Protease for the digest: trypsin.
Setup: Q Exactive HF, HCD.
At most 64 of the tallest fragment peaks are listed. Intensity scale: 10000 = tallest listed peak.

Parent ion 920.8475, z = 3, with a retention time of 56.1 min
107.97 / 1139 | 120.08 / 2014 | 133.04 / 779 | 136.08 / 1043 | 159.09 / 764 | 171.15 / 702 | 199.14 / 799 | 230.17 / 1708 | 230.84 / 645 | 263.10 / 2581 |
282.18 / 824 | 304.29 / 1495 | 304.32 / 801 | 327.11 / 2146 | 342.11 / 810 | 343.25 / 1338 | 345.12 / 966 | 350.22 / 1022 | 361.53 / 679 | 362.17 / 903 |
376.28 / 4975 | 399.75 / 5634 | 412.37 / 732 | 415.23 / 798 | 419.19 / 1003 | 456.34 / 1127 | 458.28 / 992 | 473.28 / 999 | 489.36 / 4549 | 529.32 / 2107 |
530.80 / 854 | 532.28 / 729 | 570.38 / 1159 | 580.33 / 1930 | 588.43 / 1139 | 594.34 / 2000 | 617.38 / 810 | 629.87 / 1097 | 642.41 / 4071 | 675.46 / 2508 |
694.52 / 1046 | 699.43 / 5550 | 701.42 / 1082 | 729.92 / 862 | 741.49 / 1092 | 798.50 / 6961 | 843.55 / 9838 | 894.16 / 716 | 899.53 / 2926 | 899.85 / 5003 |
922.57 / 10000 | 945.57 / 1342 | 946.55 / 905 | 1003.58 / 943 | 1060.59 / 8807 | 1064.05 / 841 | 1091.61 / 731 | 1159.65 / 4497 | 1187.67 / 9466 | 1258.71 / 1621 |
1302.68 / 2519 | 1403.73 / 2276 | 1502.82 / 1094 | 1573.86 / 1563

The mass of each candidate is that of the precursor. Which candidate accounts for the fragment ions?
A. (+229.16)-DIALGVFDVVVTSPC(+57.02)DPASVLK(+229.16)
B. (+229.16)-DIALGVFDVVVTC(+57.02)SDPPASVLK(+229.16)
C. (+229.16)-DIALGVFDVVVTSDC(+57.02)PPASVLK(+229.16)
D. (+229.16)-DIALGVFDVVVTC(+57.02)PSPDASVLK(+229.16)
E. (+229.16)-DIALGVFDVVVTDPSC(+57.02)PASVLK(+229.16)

Candidate E.

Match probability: 0.95
Peaks accounted for: y6 at 843.55 | y9 at 1187.67 | b8 at 1060.59 | b6 at 798.50 | b5 at 699.43 | y1 at 376.28 | y2 at 489.36 | b9 at 1159.65 | b4 at 642.41 | internal-FD at 263.10 | y10 at 1302.68 | y4 at 675.46 | y11 at 1403.73 | internal-PSC(+57.02)-H2O at 327.11 | b3 at 529.32 | F immonium at 120.08 | y9²⁺ at 594.34 | intact tag at 230.17 | b10 at 1258.71 | b13 at 1573.86 | b7 at 945.57 | y3 at 588.43 | y12 at 1502.82 | internal-GVFD at 419.19 | b2 at 458.28 | internal-PSC(+57.02) at 345.12 | y7 at 1003.58 | internal-VFD at 362.17 | internal-VV at 199.14 | C(cam) immonium at 133.04 | internal-VV-CO at 171.15